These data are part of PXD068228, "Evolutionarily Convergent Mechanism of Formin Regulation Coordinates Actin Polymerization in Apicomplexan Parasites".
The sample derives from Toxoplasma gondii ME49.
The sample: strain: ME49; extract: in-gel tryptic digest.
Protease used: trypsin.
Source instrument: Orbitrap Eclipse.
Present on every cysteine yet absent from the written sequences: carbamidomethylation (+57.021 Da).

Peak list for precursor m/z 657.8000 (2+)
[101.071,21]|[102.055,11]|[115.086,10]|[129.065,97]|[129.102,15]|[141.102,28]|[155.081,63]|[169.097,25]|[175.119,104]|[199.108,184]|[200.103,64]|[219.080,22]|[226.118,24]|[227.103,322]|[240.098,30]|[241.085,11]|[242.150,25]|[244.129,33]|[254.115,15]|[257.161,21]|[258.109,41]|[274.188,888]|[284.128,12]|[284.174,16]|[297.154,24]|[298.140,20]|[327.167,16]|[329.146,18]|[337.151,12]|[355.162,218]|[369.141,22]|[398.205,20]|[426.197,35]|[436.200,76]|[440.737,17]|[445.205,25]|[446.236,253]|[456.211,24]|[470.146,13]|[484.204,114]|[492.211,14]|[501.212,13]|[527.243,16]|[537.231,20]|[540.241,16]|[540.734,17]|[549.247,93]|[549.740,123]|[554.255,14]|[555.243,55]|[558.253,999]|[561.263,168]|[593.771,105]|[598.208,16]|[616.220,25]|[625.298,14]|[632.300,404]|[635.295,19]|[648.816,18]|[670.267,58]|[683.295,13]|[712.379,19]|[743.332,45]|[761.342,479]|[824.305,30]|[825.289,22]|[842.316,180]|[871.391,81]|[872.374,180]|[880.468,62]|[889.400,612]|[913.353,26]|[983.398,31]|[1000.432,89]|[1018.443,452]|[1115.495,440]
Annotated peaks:
mz,ion
558.253,y10(2+)
274.188,y2
889.400,y8
761.342,y7
1018.443,y9
1115.495,y10
632.300,y6
227.103,PE internal
446.236,y4
355.162,PEQ internal
199.108,PE-CO internal
872.374,y8-NH3
561.263,y5
549.740,y10-NH3(2+)
484.204,PEQE internal
593.771,y11(2+)
175.119,y1
129.065,b2
549.247,y10-H2O(2+)
1000.432,y9-H2O
871.391,y8-H2O
436.200,y8-H2O(2+)
200.103,b3
670.267,PEQEAD internal
555.243,PEQEA internal
743.332,y7-H2O
258.109,EQ internal
426.197,b5
240.098,EQ-H2O internal
141.102,AP-CO internal
169.097,AP internal
445.205,y8(2+)
226.118,GAP internal
297.154,b4
101.071,a2
257.161,y2-NH3
398.205,a5
298.140,APE internal
537.231,b6-NH3
329.146,QEA internal
554.255,b6
501.212,y9-NH3(2+)
683.295,b7
337.151,PEQ-H2O internal
102.055,immonium E
Top hit: AGAPEQEADGDVR 0.99
Elemental formula: C52H83N17O23
Theoretical neutral mass: 1313.5848 Da
Intensity explained: 89%
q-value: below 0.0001
Protein match: SWI2/SNF2-containing protein RAD16 (RAD16, S8GFC4)
Protein positions: 1061-1073
Species: Toxoplasma gondii
Measured neutral mass: 1313.585 Da